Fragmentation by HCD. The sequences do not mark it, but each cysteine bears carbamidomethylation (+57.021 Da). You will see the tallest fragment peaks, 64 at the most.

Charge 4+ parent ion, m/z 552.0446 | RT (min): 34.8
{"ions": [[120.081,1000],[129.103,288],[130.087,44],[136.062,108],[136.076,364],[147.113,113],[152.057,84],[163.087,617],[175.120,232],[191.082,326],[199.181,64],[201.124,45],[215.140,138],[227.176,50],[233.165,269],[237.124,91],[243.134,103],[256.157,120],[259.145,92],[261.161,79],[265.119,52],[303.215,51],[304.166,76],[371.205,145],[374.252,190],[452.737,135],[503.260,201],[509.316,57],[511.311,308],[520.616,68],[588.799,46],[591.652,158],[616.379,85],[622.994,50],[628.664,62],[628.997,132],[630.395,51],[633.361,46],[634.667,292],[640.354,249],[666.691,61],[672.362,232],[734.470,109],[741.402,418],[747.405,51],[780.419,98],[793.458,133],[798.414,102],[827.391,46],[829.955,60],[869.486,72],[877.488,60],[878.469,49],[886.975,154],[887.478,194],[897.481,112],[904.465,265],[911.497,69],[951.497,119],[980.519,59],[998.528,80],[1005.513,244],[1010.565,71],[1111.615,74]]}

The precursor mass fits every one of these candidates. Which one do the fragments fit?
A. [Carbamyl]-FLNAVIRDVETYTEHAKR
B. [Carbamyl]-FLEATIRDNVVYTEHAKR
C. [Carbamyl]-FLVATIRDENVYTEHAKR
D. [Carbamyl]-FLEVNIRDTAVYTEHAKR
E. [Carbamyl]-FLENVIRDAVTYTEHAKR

E, peptide [Carbamyl]-FLENVIRDAVTYTEHAKR.

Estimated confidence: very likely
Identified fragments: 120.081: Imm-F; 136.076: Imm-Y; 163.087: a1; 175.120: y1; 191.082: b1; 201.124: internal VT; 215.140: internal LE-CO; 237.124: internal TY-CO; 243.134: internal LE; 256.157: y4 2+; 265.119: internal TY; 303.215: y2; 304.166: b2; 371.205: y6 2+; 374.252: y3; 452.737: y7 2+; 503.260: y8 2+; 511.311: y4; 520.616: y13 3+; 591.652: y15 3+; 634.667: y16 3+; 640.354: y5; 672.362: y17 3+; 741.402: y6; 780.419: y13 2+; 829.955: y14 2+; 878.469: y15-NH3 2+; 886.975: y15 2+; 887.478: y15 2+ M+1; 904.465: y7; 951.497: y16 2+; 1005.513: y8